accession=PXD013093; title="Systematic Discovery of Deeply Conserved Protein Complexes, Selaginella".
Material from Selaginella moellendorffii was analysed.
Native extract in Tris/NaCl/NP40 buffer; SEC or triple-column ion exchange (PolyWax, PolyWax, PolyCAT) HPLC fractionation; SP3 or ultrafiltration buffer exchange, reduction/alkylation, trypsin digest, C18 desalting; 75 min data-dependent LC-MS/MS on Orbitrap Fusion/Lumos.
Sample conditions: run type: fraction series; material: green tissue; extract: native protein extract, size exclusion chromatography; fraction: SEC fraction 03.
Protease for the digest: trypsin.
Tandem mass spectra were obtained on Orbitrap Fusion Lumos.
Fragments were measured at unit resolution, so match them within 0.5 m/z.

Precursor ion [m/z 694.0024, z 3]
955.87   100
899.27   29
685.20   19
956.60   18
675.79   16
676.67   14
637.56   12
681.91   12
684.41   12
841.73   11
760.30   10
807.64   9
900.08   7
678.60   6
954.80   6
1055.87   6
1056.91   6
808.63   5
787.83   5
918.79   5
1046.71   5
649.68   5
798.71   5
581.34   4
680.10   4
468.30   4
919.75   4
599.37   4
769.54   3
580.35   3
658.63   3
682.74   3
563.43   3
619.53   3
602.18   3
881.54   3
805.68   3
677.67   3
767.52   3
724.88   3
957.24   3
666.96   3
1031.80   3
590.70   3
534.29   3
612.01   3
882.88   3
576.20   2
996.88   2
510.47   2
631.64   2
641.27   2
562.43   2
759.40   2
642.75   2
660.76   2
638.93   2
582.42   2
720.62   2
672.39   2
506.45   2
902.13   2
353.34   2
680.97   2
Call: AVLDYYASLWNANW[Dioxidation]PHK - likely; else AVLDYYASLW[Dioxidation]NANWPHK - unlikely
Same sequence; the site is what is uncertain.
Interpreted peaks, taking the likeliest candidate: 562.43 [b5], 637.56 [y15+++], 675.79 [b12-H2O++ or b12-NH3++], 684.41 [b12++], 760.30 [y12++], 841.73 [y13++ or b14-H2O++], 899.27 [b15++ or y14++], 955.87 [y15++]